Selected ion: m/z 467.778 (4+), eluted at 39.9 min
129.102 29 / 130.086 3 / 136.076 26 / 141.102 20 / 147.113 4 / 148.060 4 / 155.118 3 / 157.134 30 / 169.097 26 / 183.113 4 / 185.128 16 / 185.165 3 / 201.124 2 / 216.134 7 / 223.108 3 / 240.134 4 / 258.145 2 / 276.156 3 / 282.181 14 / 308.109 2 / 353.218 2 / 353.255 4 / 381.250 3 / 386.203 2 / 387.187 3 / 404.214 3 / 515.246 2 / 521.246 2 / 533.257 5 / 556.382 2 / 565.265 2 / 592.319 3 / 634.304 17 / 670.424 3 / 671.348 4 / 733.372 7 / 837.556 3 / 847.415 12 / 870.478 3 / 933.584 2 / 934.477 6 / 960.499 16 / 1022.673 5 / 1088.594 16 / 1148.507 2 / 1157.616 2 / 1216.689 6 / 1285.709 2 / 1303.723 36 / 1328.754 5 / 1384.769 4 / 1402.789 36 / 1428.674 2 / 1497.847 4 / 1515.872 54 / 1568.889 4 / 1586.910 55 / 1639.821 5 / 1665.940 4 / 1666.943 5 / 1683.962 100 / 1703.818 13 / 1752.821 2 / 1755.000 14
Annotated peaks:
y1 147.113
y2 276.156
y3 404.214
y4 533.257
y5 634.304
y6 733.372
y7 847.415
y8 960.499
y9 1088.594
y10 1216.689
y11 1303.723
y12 1402.789
y13 1515.872
y14 1586.910
y15 1683.962
y16 1755.000
b2 185.128
b3 282.181
b4 353.218
y1-H2O 129.102
y1-NH3 130.086
y2-H2O 258.145
y3-H2O 386.203
y3-NH3 387.187
y4-H2O 515.246
y11-H2O 1285.709
y12-H2O 1384.769
y14-H2O 1568.889
y15-H2O 1665.940
y15-NH3 1666.943
a2 157.134
internal-AP-CO 141.102
internal-AP 169.097
internal-VT-H2O 183.113
internal-VT 201.124
internal-SK 216.134
internal-APA 240.134
internal-PALV 381.250
Match: IAPALVSKKLNVTEQEK, 99%
Bond coverage: 16 of 16; Protein's organism: Homo sapiens; Residues whose order the peaks leave open: none

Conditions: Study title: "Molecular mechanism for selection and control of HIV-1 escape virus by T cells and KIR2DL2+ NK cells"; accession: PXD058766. Species listed for the study: Homo sapiens and Human immunodeficiency virus 1. Sample details: strain: CD4.221-C*12:02; material: B lymphoblastoid cells; treatment: HIV-1 NL4-3 PolV472A infection; genotype: virus Pol V472A mutant; time: 3 days post infection; extract: HLA class I peptides (W6/32 immunoprecipitation); fraction: even fraction pool. Digestion enzyme: none used. Acquired on Q Exactive HF.